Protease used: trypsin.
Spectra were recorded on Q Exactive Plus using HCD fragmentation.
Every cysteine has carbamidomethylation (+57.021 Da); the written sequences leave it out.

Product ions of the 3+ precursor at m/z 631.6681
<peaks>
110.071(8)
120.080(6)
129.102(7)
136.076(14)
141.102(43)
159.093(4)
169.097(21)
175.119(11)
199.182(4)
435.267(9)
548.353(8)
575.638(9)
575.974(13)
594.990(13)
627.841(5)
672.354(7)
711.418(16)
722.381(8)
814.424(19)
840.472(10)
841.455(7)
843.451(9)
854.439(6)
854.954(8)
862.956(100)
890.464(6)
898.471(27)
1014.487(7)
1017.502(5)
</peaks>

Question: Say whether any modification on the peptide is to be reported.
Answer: Modifications to report: none.

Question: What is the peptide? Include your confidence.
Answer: PAPPREEIYEYIIFR
Confidence: 0.99

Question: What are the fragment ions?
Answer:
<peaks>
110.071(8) [?]
120.080(6) [immonium F]
129.102(7) [?]
136.076(14) [immonium Y]
141.102(43) [a2]
159.093(4) [?]
169.097(21) [b2]
175.119(11) [y1]
199.182(4) [?]
435.267(9) [y3]
548.353(8) [y4]
575.638(9) [y13(3+)]
575.974(13) [y13(3+) isotope]
594.990(13) [?]
627.841(5) [?]
672.354(7) [?]
711.418(16) [y5]
722.381(8) [PPREEI internal]
814.424(19) [y12(2+)]
840.472(10) [y6]
841.455(7) [?]
843.451(9) [?]
854.439(6) [y13-NH3(2+)]
854.954(8) [?]
862.956(100) [y13(2+)]
890.464(6) [b8]
898.471(27) [y14(2+)]
1014.487(7) [?]
1017.502(5) [?]
</peaks>